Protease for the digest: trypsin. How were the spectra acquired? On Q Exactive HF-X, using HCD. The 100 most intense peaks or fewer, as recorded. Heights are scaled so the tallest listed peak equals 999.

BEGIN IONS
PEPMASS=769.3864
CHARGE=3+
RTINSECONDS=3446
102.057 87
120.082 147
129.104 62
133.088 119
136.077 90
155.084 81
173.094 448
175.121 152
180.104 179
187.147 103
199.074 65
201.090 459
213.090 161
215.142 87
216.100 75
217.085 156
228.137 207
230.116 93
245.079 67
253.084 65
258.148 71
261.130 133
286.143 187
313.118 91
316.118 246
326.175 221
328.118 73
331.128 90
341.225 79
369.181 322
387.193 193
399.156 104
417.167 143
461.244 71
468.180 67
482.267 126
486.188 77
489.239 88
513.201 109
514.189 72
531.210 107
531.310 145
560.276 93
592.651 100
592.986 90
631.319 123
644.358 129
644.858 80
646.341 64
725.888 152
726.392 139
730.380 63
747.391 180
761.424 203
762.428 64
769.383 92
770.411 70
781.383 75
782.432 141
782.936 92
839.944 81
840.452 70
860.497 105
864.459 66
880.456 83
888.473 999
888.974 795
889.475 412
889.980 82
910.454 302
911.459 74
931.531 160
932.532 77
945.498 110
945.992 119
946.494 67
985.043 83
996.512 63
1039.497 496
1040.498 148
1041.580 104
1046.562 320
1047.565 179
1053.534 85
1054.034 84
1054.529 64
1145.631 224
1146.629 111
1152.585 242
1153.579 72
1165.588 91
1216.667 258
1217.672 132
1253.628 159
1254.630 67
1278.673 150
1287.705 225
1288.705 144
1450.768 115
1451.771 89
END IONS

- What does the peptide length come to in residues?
  Number of residues: 21.

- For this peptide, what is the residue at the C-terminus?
  That is arginine (R).

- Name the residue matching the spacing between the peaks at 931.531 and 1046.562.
  Difference 115.031, in line with aspartate (D) (residue mass 115.027).

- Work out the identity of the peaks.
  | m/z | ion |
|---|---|
| 175.121 | y1 +R |
| 761.424 | y6 |
| 860.497 | y7 +V |
| 931.531 | y8 +A |
| 1046.562 | y9 +D |
| 1145.631 | y10 +V |
| 1216.667 | y11 +A |
| 1287.705 | y12 +A |
| 644.358 | y12^2 |
| 1450.768 | y13 +Y |
| 725.888 | y13^2 |
| 782.432 | y14^2 +L |
| 839.944 | y15^2 +D |
| 888.473 | y16^2 +P |
| 945.498 | y17^2 +N |
| 1053.534 | y19^2 +DT |
| 201.090 | b2 +AE |
| 316.118 | b3 +D |
| 417.167 | b4 +T |
| 531.210 | b5 +N |
| 399.156 | b4-H2O |
| 513.201 | b5-H2O |
| 514.189 | b5-NH3 |
| 173.094 | a2 |
| 769.383 | p^3 |
| 1153.579 | p^2 |
| 199.074 | DT-H2O internal |
| 213.090 | PD internal |
| 216.100 | TN internal |
| 217.085 | DT internal |
| 245.079 | ED internal |
| 258.148 | EK internal |
| 286.143 | AVD internal |
| 313.118 | DTN-H2O internal |
| 326.175 | PDL internal |
| 331.128 | DTN internal |
| 387.193 | AVSE internal |
| 489.239 | PDLY internal |
| 560.276 | PDLYA internal |
| 631.319 | PDLYAA internal |
| 102.057 | imm(E) |
| 136.077 | imm(Y) |
| 644.858 | y12^2 iso1 |
| 726.392 | y13^2 iso1 |
| 762.428 | y6 iso1 |
| 782.936 | y14^2 iso1 |
| 840.452 | y15^2 iso1 |
| 888.974 | y16^2 iso1 |
| 889.475 | y16^2 iso2 |
| 889.980 | y16^2 iso3 |
| 932.532 | y8 iso1 |
| 945.992 | y17^2 iso1 |
| 946.494 | y17^2 iso2 |
| 1047.565 | y9 iso1 |
| 1054.034 | y19^2 iso1 |
| 1054.529 | y19^2 iso2 |
| 1146.629 | y10 iso1 |
| 1217.672 | y11 iso1 |
| 1288.705 | y12 iso1 |
| 1451.771 | y13 iso1 |

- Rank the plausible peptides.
  AEDTNPDLYAAVDAVSEKLER
Posterior probability: 0.99

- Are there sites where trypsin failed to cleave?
  Missed sites: 1, after K18.

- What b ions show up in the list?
  b2, b3, b4 and b5.

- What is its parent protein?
  Ribosome hibernation promoting factor (raiA, A0AB35G175, Leuconostoc gelidum), residues 66 to 86 (other genes whose proteins hold it: 1).